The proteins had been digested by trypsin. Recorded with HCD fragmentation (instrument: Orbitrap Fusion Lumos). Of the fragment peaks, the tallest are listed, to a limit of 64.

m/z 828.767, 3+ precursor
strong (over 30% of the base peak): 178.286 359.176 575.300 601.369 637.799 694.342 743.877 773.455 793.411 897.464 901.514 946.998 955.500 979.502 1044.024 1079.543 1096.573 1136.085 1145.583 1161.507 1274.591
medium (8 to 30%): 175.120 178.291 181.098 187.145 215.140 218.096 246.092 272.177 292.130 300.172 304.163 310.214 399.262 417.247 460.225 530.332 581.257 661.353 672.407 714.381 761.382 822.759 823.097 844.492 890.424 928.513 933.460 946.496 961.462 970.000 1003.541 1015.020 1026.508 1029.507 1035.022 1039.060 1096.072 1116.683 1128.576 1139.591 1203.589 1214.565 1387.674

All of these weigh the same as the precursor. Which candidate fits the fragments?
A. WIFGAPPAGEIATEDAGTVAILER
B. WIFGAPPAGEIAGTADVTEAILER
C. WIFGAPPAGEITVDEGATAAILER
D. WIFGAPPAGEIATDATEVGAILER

Which one? C, WIFGAPPAGEITVDEGATAAILER. Matching the b and y ions to the spectrum gives 11 for A, 11 for B, 16 for C and 11 for D.

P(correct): 0.99
Labelled peaks: 175.120 y(1), 272.177 a(2), 300.172 b(2), 304.163 y(2), 417.247 y(3), 530.332 y(4), 575.300 b(5), 601.369 y(5), 672.407 y(6), 773.455 y(7), 822.759 precursor-H2O+++, 823.097 precursor-NH3+++, 844.492 y(8), 897.464 b(9), 901.514 y(9), 946.496 y(19)-H2O++, 946.998 y(19)-H2O++ isotope, 955.500 y(19)++, 1026.508 b(10), 1139.591 b(11), 1145.583 y(11)